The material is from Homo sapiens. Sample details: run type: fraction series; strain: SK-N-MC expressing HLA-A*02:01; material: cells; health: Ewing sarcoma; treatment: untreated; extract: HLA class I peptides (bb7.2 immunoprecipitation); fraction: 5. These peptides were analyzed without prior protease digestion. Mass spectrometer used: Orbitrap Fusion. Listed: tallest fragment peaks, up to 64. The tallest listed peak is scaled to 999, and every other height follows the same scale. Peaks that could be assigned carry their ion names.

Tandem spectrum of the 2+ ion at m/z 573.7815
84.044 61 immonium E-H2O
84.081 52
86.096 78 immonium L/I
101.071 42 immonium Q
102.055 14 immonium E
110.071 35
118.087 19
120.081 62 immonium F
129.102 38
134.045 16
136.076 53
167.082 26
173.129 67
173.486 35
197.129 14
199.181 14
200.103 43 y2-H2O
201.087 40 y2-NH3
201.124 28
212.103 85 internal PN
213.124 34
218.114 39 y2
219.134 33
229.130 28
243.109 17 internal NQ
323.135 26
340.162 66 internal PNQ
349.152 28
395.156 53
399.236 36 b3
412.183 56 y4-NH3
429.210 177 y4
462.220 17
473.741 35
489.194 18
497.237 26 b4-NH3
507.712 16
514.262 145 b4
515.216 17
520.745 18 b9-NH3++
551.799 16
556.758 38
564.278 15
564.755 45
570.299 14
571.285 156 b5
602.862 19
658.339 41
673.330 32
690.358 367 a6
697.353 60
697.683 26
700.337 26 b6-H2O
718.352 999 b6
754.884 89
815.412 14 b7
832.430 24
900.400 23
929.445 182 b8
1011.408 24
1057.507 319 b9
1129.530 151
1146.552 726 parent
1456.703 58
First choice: RLEDGFPNQA
Estimated probability: 99%
Elemental formula: C49H75N15O17 | Bonds covered: 7 of 9 | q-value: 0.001 | Protein match: Cyclin-dependent kinase 20 (CDK20, Q8IZL9) | Organism: Homo sapiens | Measured neutral mass: 1145.548 Da | Order taken from the database: R1-E3